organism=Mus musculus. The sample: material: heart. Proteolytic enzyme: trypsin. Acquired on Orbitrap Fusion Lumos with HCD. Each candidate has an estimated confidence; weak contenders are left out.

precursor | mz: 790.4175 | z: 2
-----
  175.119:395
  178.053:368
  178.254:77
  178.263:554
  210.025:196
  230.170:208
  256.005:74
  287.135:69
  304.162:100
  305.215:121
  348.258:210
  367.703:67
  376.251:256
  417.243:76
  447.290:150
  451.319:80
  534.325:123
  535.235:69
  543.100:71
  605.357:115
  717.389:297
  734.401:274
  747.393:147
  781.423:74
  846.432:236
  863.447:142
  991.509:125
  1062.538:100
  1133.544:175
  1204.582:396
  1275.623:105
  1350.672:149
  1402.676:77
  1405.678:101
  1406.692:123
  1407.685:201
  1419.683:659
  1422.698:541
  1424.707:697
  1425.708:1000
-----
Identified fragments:
y1 +R: 175.119
y2 +E: 304.162
y3 +I: 417.243
y6 +QAT: 717.389
y7 +E: 846.432
y10 +SAE: 1133.544
y11 +A: 1204.582
b1 +(+304.21)-A: 376.251
b2 +A: 447.290
b3 +S: 534.325
b4 +A: 605.357
b5 +E: 734.401
b6 +E: 863.447
b7 +Q: 991.509
b8 +A: 1062.538
y2-NH3: 287.135
a1: 348.258
cleaved tag: 305.215
Sequence: (+304.21)-AASAEEQATIER (confidence 0.99)
Modifications: a TMTpro tag on the N-terminus | Molecular formula: C59[13C]7H111N17[15N]2O25 | Calculated mass: 1578.8174 Da | Precursor mass error: +1.9 ppm | Backbone bonds with an ion: 11 of 11 | Neutral mass: 1578.820 Da | Order not shown by the fragments: none